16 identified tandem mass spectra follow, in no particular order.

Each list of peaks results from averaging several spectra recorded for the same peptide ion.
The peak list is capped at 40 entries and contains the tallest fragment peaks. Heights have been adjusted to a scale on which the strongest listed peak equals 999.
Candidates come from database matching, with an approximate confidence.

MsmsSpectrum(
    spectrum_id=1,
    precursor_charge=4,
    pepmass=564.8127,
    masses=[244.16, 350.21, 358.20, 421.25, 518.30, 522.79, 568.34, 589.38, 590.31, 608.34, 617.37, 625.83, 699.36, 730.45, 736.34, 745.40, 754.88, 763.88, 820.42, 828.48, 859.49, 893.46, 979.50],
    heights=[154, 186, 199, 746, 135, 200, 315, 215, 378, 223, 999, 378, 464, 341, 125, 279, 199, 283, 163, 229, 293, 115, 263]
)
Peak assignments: y_2 +PK 244.16; y_3 +N 358.20; y_5 +HI 608.34; y_6 +H 745.40; y_8 +SF 979.50; y_10(2+) +SL 590.31; y_11(2+) +A 625.83; y_12(2+) +F 699.36; y_13(2+) +E 763.88; y_14(2+) +L 820.42; b_3 +HVL 350.21; b_4 +A 421.25; b_5 +P 518.30; b_6 +V 617.37; b_7 +L 730.45; b_8 +E 859.49; b_16(2+) 893.46; y_13-H2O(2+) 754.88; a_6 589.38
Interpretation: HVLAPVLEFASLSFHHINPK, 0.99
Modifications: none; Stretches of unproven order: H1-L3, S11-L12, S13-F14, P19-K20

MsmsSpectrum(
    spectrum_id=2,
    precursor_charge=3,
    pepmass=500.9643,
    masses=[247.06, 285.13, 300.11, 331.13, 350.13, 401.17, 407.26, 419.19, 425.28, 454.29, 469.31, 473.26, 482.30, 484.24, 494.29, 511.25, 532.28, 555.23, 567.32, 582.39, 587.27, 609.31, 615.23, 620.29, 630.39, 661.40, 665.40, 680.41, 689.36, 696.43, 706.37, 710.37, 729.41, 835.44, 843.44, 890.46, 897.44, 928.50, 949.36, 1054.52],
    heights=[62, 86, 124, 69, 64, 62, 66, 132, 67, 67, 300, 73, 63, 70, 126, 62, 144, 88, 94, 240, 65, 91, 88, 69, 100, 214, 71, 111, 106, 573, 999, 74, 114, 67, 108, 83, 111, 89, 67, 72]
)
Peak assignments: y_3 +FLK 407.26; y_4 +S 494.29; y_5 +D 609.31; y_6 +P 706.37; b_5 469.31; b_6 +L 582.39; b_7 +N 696.43; int(PDS) 300.11; int(DSF) 350.13
Interpretation: KLGGILNVPDSFLK, 0.99
Modifications: none; Stretches of unproven order: K1-I5, F12-K14

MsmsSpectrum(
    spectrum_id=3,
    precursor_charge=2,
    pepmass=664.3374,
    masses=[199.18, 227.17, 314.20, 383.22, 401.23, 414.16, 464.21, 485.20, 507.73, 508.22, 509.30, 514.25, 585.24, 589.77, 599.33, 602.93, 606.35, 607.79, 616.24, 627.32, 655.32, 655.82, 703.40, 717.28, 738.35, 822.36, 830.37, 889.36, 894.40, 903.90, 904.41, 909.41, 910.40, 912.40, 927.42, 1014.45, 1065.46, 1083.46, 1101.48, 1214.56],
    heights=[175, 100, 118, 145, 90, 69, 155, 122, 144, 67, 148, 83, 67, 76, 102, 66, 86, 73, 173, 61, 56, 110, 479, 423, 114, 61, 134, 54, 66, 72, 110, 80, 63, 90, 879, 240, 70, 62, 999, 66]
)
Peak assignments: y_4 414.16; y_5 +A 485.20; y_6 +M 616.24; y_7 +T 717.28; y_8 +L 830.37; y_9 +P 927.42; y_9(2+) 464.21; y_10 +S 1014.45; y_10(2+) 507.73; y_11 +S 1101.48; y_12 +I 1214.56; y_12(2+) 607.79; b_2 +II 227.17; b_3 +S 314.20; b_4 +S 401.23; y_9-H2O 909.41; y_9-NH3 910.40; y_11-H2O 1083.46; b_4-H2O 383.22; a_2 199.18; prec-H2O(2+) 655.32; prec-NH3(2+) 655.82; y_10(2+) 13C 508.22
Interpretation: IISSPLTMASHGN, 0.99
Modifications: none; Stretches of unproven order: S10-N13

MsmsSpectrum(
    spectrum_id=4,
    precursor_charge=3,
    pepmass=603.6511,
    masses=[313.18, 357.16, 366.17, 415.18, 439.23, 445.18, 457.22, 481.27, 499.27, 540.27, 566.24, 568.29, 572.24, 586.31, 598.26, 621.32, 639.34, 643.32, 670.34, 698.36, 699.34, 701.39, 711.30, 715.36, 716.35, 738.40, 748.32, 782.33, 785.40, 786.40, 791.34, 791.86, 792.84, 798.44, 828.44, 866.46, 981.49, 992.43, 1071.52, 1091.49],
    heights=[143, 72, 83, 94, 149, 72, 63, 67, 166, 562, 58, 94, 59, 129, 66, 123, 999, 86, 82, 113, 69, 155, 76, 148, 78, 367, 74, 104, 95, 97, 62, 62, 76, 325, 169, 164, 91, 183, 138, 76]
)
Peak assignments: y_3 +TYR 439.23; y_4 +T 540.27; y_5 +V 639.34; y_6 +V 738.40; y_7 +Q 866.46; y_8 +D 981.49; b_3 +IAQ 313.18; b_5 +SV 499.27; b_6 +S 586.31; b_7 +E 715.36; b_8 +L 828.44; b_10 +DQ 1071.52; y_5-H2O 621.32; b_5-H2O 481.27; b_6-H2O 568.29; int(TTY) 366.17; int(SELD) 445.18; b_7 13C 716.35
Interpretation: IAQSVSELDQVVTTYR, 0.99
Modifications: none; Stretches of unproven order: I1-Q3, S4-V5, T14-R16

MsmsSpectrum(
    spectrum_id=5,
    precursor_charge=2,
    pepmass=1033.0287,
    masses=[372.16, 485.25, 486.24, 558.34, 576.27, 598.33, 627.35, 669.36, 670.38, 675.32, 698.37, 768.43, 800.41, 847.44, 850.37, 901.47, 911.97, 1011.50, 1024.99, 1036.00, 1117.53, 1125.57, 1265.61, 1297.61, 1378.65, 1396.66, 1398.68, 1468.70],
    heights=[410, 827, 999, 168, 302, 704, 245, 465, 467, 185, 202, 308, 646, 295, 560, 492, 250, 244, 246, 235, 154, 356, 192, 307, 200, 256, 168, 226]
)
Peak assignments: y_7 800.41; y_8 +T 901.47; y_10 +SH 1125.57; y_12 +GD 1297.61; y_13 +V 1396.66; y_16(2+) +LLA 847.44; b_3 +GWQ 372.16; b_4 +L 485.25; b_5 +L 598.33; b_6 +A 669.36; b_7 +V 768.43; b_12 1265.61; y_13-H2O 1378.65
Interpretation: GWQLLAVGDSHTPAGWELK, 0.90
Modifications: none; Stretches of unproven order: G1-Q3, G8-D9, S10-H11, P13-K19

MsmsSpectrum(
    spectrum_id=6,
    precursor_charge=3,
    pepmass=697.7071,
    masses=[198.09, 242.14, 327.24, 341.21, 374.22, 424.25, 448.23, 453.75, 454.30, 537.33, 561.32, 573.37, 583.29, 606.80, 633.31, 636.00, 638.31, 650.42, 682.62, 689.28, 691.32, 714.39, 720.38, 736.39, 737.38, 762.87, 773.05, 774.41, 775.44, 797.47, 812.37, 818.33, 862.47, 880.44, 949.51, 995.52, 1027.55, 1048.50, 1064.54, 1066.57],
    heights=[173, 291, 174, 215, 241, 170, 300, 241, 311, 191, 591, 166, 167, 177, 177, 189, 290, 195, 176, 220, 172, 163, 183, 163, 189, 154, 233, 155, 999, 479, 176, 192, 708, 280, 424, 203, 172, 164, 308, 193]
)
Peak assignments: y_4 448.23; y_5 +L 561.32; y_7 +TL 775.44; y_8 +S 862.47; y_9 +S 949.51; y_10 +D 1064.54; b_3 +IAG 242.14; b_5 +LV 454.30; b_8 +TLE 797.47; b_10 +TE 1027.55; b_6-H2O 537.33; b_7-H2O 650.42; int(AGLV) 341.21
Interpretation: IAGLVTLETEDSSTLLDSVK, 0.90
Modifications: none; Taxon: Zea mays; Stretches of unproven order: I1-G3, L4-V5, T6-E8, T9-E10, T14-L15, D17-K20

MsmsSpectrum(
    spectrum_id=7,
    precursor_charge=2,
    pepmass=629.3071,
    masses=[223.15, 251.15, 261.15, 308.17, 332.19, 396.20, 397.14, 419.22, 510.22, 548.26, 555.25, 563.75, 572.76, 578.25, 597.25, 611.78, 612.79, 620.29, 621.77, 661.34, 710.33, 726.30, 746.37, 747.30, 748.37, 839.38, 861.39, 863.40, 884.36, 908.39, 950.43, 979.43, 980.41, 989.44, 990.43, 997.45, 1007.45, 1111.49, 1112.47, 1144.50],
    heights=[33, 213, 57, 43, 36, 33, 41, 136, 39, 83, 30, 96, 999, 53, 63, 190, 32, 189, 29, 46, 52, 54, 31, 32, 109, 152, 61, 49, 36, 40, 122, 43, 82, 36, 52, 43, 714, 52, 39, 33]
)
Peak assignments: y_2 +NK 261.15; y_3 +A 332.19; y_4 +S 419.22; y_5 +E 548.26; y_6 +I 661.34; y_7 +S 748.37; y_8 +D 863.40; y_9 +S 950.43; y_10 +G 1007.45; y_11 +H 1144.50; y_11(2+) 572.76; b_2 +IH 251.15; b_3 +G 308.17; b_5 +SD 510.22; b_6 +S 597.25; b_7 +I 710.33; b_8 +E 839.38; b_10 +SA 997.45; b_11 +N 1111.49; y_10-H2O 989.44; y_10-NH3 990.43; y_11-H2O(2+) 563.75; b_9-H2O 908.39; b_10-H2O 979.43; a_2 223.15; prec-H2O(2+) 620.29; int(HGSD) 397.14
Interpretation: IHGSDSIESANK, 0.99
Modifications: none; Taxon: Zea mays; Stretches of unproven order: none

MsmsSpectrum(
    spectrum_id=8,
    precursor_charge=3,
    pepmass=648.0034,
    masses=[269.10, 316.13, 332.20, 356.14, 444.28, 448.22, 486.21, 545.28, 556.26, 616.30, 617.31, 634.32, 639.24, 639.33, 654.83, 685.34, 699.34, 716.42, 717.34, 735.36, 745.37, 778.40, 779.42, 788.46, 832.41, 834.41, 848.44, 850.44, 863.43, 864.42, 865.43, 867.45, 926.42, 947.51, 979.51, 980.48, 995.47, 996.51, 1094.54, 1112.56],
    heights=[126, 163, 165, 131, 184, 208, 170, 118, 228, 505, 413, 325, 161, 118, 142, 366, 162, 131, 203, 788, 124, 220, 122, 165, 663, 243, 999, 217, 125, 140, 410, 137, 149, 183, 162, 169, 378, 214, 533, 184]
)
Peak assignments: y_6 735.36; y_7 +I 848.44; y_8 +V 947.51; b_6 685.34; b_7 +F 832.41; b_8 +Y 995.47; b_9 +V 1094.54; b_11(2+) +IT 654.83; y_5-H2O 616.30; y_6-H2O 717.34; int(QVEE) 486.21
Interpretation: KAQVEEFYVITW[Oxidation]TSPK, 0.90
Modifications: oxidation on W12; Stretches of unproven order: K1-E6, W12-K16

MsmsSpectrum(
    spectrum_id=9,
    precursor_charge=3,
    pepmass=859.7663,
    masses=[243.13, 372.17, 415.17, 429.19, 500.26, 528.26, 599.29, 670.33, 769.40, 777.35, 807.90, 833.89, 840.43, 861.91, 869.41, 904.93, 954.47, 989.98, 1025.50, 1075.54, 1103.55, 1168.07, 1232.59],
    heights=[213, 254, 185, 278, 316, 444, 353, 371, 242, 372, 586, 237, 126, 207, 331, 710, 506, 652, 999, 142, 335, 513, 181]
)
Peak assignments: y_14(2+) 777.35; y_15(2+) +L 833.89; y_16(2+) +A 869.41; y_17(2+) +A 904.93; y_18(2+) +V 954.47; y_19(2+) +A 989.98; y_20(2+) +A 1025.50; y_22(2+) +GV 1103.55; y_23(2+) +E 1168.07; y_24(2+) +E 1232.59; b_2 +IE 243.13; b_3 +E 372.17; b_4 +G 429.19; b_5 +V 528.26; b_6 +A 599.29; b_7 +A 670.33; b_8 +V 769.40; b_9 +A 840.43; a_5 500.26; int(EEGV) 415.17
Interpretation: IEEGVAAVAALGSGGFAFHEHHDKK, 0.90
Modifications: none; Stretches of unproven order: G12-K25

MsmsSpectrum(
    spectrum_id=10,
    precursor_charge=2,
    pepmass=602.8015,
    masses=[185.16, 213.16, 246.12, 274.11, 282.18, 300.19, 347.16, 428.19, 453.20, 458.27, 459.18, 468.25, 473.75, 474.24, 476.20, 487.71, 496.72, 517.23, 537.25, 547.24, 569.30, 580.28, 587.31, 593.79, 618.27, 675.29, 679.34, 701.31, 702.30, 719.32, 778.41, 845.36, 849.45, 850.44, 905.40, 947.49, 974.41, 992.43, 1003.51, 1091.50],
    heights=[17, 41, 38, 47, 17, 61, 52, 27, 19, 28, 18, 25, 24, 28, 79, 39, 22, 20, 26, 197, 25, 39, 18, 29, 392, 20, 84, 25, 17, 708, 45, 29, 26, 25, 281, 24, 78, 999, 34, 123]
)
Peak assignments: y_3 +GDR 347.16; y_4 +E 476.20; y_5 +A 547.24; y_6 +A 618.27; y_7 +T 719.32; y_8 +W 905.40; y_8(2+) 453.20; y_9 +S 992.43; y_9(2+) 496.72; y_10 +V 1091.50; b_2 +IV 213.16; b_3 +S 300.19; b_5 +WT 587.31; y_4-NH3 459.18; y_7-H2O 701.31; y_7-NH3 702.30; y_9-H2O 974.41; y_9-H2O(2+) 487.71; y_10-H2O(2+) 537.25; b_3-H2O 282.18; b_4-H2O 468.25; b_5-H2O 569.30; a_2 185.16; prec-H2O(2+) 593.79; int(SW-CO) 246.12; int(SW) 274.11
Interpretation: IVSWTAAEGDR, 0.99
Modifications: none; Stretches of unproven order: G9-R11

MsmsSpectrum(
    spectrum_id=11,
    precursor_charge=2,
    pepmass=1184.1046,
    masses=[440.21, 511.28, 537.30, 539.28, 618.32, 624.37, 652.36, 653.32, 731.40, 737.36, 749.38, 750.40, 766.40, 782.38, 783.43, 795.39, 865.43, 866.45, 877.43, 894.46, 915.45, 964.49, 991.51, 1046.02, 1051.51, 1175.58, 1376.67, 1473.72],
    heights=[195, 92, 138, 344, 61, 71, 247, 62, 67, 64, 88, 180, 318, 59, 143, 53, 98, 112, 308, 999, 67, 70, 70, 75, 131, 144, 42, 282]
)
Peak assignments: y_5 537.30; y_8 +GGV 750.40; y_9 +D 865.43; y_10 +W 1051.51; y_13 +PEV 1376.67; y_14 +P 1473.72; y_14(2+) 737.36; y_18(2+) 964.49; y_19(2+) +Y 1046.02; b_3 +IYY 440.21; b_4 +V 539.28; b_5 +L 652.36; b_6 +N 766.40; b_7 +Q 894.46; b_8 +P 991.51; b_6-NH3 749.38; b_7-NH3 877.43; a_4 511.28; a_5 624.37; a_7 866.45; prec-NH3(2+) 1175.58
Interpretation: IYYVLNQPPEVWDGGVGFVSK, 0.99
Modifications: none; Stretches of unproven order: I1-Y2, P9-V11, G14-V16, G17-K21

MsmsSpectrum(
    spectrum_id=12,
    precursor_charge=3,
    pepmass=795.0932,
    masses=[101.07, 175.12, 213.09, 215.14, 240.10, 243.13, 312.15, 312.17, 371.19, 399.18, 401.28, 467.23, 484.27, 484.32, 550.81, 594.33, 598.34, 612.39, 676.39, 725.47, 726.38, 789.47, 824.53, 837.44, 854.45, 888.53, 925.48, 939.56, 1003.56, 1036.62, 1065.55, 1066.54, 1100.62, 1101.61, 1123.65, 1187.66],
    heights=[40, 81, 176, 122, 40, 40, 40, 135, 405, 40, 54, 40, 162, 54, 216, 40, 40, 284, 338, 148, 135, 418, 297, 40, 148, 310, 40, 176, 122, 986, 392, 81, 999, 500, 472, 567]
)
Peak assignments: y_1 +R 175.12; y_3 +LL 401.28; y_5 +QM[Oxidation] 676.39; y_6 +I 789.47; y_7 +V 888.53; y_8 +D 1003.56; y_9 +P 1100.62; y_9(2+) 550.81; y_10 +S 1187.66; y_10(2+) 594.33; b_2 +IE 243.13; b_3 +Q 371.19; b_4 +L 484.27; b_6 +NQ 726.38; b_7 +Q 854.45; b_8 +A 925.48; y_4-CH4SO 484.32; y_5-CH4SO 612.39; y_6-CH4SO 725.47; y_7-CH4SO 824.53; y_8-CH4SO 939.56; y_9-CH4SO 1036.62; y_10-CH4SO 1123.65; b_4-NH3 467.23; b_7-NH3 837.44; b_10-H2O 1065.55; b_10-NH3 1066.54; a_2 215.14; int(PD) 213.09; imm(Q) 101.07; y_9 13C 1101.61
Interpretation: IEQLNQQAASISPDVIQM[Oxidation]LLR, 0.99
Modifications: oxidation on M18; Stretches of unproven order: I1-E2, N5-Q6, A9-I11, Q17-M18

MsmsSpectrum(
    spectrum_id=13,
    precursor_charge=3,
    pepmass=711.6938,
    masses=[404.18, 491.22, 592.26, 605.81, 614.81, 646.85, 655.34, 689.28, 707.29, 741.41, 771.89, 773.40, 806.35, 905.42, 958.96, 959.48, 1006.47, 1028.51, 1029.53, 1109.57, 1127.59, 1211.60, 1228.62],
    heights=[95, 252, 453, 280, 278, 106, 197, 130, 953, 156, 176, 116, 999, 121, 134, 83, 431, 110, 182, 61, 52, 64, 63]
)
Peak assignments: y_4 404.18; y_5 +S 491.22; y_6 +T 592.26; y_7 +D 707.29; y_8 +V 806.35; y_9 +V 905.42; y_10 +T 1006.47; b_6 741.41; b_9 +ADT 1028.51; b_10 +V 1127.59; b_11 +T 1228.62; b_11(2+) 614.81; y_7-H2O 689.28; b_10-H2O 1109.57; b_11-NH3 1211.60; b_11-H2O(2+) 605.81; b_12-H2O(2+) 655.34
Interpretation: IKEQLEADTVTVVDTSGDGR, 0.90
Modifications: none; Stretches of unproven order: I1-E6, A7-T9, G17-R20

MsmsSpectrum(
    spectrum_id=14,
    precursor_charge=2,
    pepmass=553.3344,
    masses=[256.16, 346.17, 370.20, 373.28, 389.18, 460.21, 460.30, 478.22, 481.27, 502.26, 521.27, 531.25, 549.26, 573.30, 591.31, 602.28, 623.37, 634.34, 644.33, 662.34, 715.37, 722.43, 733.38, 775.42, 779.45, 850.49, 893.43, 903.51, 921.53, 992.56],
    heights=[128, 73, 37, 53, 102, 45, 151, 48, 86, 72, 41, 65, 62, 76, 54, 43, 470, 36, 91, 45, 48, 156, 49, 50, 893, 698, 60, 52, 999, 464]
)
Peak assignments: y_3 +ILK 373.28; y_4 +S 460.30; y_5 +Y 623.37; y_6 +V 722.43; y_7 +G 779.45; y_8 +A 850.49; y_9 +A 921.53; y_10 +A 992.56; b_3 +LAA 256.16; b_8 733.38; y_9-H2O 903.51; b_8-H2O 715.37
Interpretation: LAAAGVYSILK, 0.99
Modifications: none; Stretches of unproven order: I9-K11

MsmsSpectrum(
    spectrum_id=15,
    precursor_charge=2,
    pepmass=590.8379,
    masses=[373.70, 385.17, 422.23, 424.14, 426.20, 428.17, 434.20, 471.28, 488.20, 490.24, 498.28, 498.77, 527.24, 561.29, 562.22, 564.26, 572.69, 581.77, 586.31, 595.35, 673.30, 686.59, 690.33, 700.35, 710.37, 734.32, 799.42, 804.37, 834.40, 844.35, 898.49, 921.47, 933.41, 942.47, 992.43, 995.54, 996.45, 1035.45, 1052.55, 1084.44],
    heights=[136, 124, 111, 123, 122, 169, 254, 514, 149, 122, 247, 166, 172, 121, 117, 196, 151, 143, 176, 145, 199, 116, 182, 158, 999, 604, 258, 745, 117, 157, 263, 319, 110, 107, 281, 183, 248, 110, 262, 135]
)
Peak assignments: y_4 471.28; y_5 +D 586.31; y_6 +N 700.35; y_7 +V 799.42; y_8 +V 898.49; y_9 +P 995.54; y_9(2+) 498.28; y_10 +G 1052.55; b_6 595.35; b_7 +D 710.37; b_9 +PN 921.47
Interpretation: KGPVVNDPNLK, 0.99
Modifications: none; Stretches of unproven order: P8-N9, L10-K11

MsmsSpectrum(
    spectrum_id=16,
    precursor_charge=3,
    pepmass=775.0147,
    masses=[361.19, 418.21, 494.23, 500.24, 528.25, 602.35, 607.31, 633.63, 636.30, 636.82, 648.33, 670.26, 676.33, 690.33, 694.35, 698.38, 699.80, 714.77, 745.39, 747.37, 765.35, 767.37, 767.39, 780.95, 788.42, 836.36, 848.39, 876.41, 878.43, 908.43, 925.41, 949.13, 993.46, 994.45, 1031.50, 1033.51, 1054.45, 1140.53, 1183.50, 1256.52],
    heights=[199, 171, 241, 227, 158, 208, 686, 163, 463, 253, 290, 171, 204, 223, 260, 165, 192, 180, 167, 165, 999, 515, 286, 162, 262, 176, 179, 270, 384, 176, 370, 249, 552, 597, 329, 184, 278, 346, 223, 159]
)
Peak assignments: y_2 +WR 361.19; y_5 +SST 636.30; y_6 +E 765.35; y_7 +L 878.43; y_8 +D 993.46; y_9 +F 1140.53; y_11(2+) +EE 699.80; b_4 494.23; b_5 +L 607.31; b_6 +S 694.35; b_8 +C[Carbamidomethyl]A 925.41; b_9 +E 1054.45; b_10 +E 1183.50; b_6-H2O 676.33; b_7-H2O 836.36; b_12-NH3(2+) 714.77; y_8 13C 994.45
Interpretation: HNEILSC[Carbamidomethyl]AEEFDLESSTWR, 0.99
Modifications: carbamidomethylation on C7; Stretches of unproven order: H1-I4, C7-A8, S15-T17, W18-R19

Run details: Species sampled: Zea mays. Spectra were acquired by CID fragmentation.